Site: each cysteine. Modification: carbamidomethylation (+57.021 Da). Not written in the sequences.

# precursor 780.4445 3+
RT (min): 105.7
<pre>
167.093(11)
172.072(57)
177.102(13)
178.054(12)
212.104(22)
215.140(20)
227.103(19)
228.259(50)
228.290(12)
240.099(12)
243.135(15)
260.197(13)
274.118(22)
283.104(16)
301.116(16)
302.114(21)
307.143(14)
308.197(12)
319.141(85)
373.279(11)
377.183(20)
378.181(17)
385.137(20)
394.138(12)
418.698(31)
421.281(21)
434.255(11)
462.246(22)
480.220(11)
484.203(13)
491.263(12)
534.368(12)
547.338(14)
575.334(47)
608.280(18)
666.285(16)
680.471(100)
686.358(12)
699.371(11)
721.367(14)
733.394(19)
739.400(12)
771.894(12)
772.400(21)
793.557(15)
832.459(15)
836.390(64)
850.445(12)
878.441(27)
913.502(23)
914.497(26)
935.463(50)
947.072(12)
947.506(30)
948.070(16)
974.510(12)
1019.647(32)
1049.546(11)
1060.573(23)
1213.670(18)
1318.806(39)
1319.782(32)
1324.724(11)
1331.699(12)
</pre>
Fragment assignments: y2 at 260.197, y3 at 373.279, y6 at 680.471, y7 at 793.557, y9 at 1019.647, y12 at 1318.806, y18++ at 947.072, b2 at 172.072, b3 at 319.141, b3-NH3 at 302.114, internal-IPP at 308.197, internal-IPPL at 421.281, internal-PVGAH at 462.246, internal-PPLIL at 534.368, internal-PVGAHL at 575.334
Sequences that fit:
1. NGFQPVGAHLPTTPEIPPLILK (very likely)
PTMs: none
Precursor error: +2.9 ppm
Backbone bonds with an ion: 9 of 21
Observed mass: 2338.312 Da

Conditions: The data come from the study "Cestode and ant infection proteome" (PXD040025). Organism of origin: Temnothorax nylanderi. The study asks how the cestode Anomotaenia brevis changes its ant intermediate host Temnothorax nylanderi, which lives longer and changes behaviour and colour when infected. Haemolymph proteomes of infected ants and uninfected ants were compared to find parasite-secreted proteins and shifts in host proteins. Digestion: trypsin. The spectra come from Q Exactive HF, and fragmentation was by HCD.